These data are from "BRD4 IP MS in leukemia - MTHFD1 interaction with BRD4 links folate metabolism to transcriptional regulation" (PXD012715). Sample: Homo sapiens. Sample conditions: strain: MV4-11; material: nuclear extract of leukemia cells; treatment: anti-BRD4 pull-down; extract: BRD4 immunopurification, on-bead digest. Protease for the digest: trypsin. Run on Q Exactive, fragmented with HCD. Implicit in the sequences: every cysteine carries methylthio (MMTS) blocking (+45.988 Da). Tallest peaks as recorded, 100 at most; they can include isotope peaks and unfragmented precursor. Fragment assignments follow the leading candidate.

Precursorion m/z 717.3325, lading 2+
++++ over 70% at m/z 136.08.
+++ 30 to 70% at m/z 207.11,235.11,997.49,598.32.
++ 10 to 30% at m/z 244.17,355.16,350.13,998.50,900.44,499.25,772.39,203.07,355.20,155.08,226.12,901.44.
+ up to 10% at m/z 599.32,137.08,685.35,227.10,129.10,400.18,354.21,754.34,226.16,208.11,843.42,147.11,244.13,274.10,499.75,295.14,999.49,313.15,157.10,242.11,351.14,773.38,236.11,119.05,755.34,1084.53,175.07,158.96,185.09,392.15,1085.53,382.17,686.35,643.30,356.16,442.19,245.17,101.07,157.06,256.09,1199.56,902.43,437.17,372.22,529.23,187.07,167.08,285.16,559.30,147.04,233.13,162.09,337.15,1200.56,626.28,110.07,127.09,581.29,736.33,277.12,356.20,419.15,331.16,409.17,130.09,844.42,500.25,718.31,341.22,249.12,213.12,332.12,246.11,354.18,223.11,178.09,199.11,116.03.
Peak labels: imm(Q) = 101.07, internal-PG-28 = 127.09, y1-18 = 129.10, y1-17 = 130.09, imm(Y) = 136.08, imm(Y) iso1 = 137.08, y1 = 147.11, internal-PG = 155.08, internal-SS-18 = 157.06, internal-SP-28 = 157.10, internal-SP-18 = 167.08, internal-SS = 175.07, internal-SP = 185.09, internal-AD = 187.07, internal-PE-28 = 199.11, internal-DS = 203.07, a2 = 207.11, a2 iso1 = 208.11, internal-QP = 226.12, y2-18 = 226.16, internal-PE = 227.10, b2 = 235.11, b2 iso1 = 236.11, internal-SPG = 242.11, y2 = 244.17, y2 iso1 = 245.17, internal-ASS = 246.11, internal-ADS-18 = 256.09, internal-ADS = 274.10, internal-SPGA = 313.15, b3-18 = 332.12, internal-PEQ-18 = 337.15, b3 = 350.13, b3 iso1 = 351.14, y3-18 = 354.21, internal-PEQ = 355.16, y3-17 = 355.20, internal-PEQ iso1 = 356.16, y3-17 iso1 = 356.20, y3 = 372.22, internal-PGASS = 400.18, a4 = 409.17, b4-18 = 419.15, b4 = 437.17, internal-SPEQ = 442.19, y10^2 = 499.25, y10^2 iso1 = 499.75, y10^2 iso2 = 500.25, y5-17 = 581.29, y5 = 598.32, y5 iso1 = 599.32, y6 = 685.35, y7 = 772.39, y8 = 843.42, y8 iso1 = 844.42, y9 = 900.44, y9 iso1 = 901.44, y10 = 997.49, y10 iso1 = 998.50, y11 = 1084.53, y11 iso1 = 1085.53, y12 = 1199.56, y12 iso1 = 1200.56
Peptide call: YADSPGASSPEQPK (99%)
Modifications: none; Chemical formula: C61H92N16O24; Mass error: +2.4 ppm; Share of listed intensity explained: 88%; From protein: ETS-related transcription factor Elf-1 (ELF1, P32519); Protein's organism: Homo sapiens